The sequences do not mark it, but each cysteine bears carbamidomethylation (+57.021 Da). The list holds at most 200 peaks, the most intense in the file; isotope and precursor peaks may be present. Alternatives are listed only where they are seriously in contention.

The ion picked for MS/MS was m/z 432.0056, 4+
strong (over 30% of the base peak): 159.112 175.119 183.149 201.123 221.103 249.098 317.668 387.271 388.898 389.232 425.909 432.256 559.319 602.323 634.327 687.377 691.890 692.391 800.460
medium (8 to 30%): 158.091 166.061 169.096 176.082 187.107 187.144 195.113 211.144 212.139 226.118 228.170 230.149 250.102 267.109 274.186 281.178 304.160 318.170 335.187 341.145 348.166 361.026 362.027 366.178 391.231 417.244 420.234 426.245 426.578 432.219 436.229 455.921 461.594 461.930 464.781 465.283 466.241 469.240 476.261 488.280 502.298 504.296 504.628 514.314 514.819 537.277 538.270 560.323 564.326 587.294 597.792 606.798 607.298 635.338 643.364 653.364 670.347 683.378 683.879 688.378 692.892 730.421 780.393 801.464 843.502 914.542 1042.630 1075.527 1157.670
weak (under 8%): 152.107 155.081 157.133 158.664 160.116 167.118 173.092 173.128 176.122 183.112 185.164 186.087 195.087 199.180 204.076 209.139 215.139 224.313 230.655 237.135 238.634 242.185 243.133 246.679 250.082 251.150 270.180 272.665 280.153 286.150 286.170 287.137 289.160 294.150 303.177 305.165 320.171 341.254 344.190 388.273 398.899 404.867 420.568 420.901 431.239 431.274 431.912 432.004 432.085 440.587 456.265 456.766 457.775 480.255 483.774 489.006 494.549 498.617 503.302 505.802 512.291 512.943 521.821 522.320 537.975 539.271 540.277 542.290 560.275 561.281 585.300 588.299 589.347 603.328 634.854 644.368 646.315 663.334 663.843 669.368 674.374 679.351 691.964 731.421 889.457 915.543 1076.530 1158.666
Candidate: LTKPQDKALKNAIER
P(correct): 99%
Mods: none; Calculated mass: 1723.9945 Da; Matched intensity: 26%; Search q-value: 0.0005; Source protein: Discs large (Dlg, A0A8E6P5C4); Residues: 22-36; Residues the ladder does not order: none
Peak labels: 158.091 y1-NH3+, 175.119 y1+, 176.122 y1+ isotope, 187.144 a2+, 215.139 b2+, 286.150 y2-H2O+, 287.137 y2-NH3+, 304.160 y2+, 305.165 y2+ isotope, 341.145 int PQD, 417.244 y3+, 432.004 parent++++, 457.775 y8++, 461.594 y12+++, 461.930 y12+++ isotope, 469.240 int KPQD, 488.280 y4+, 504.296 y13+++, 504.628 y13+++ isotope, 521.821 y9++, 522.320 y9++ isotope, 537.975 y14+++, 540.277 int PQDKA, 585.300 y5-NH3+, 602.323 y5+, 603.328 y5+ isotope, 634.854 y11-NH3++, 643.364 y11++, 653.364 int PQDKAL, 683.378 b6+, 691.890 y12++, 692.391 y12++ isotope, 692.892 y12++ 2nd isotope, 730.421 y6+, 731.421 y6+ isotope, 843.502 y7+, 914.542 y8+, 915.543 y8+ isotope, 1042.630 y9+, 1157.670 y10+, 1158.666 y10+ isotope

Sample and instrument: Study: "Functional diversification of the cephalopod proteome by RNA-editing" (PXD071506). Organisms in this study: Homo sapiens and Doryteuthis pealeii. The study examines how extensive ADAR-mediated RNA editing (protein recoding) in the squid Doryteuthis pealeii reshapes the proteome, covering protein abundance, stability, subcellular localization, post-translational modifications and enzyme activity. It uses multi-protease abundance proteomics, phosphoproteomics and solvent-shift assays, with follow-up functional work on edited variants of the E3 ligase MARCHF5. Digestion: trypsin. Acquired on Orbitrap Exploris 480 with HCD.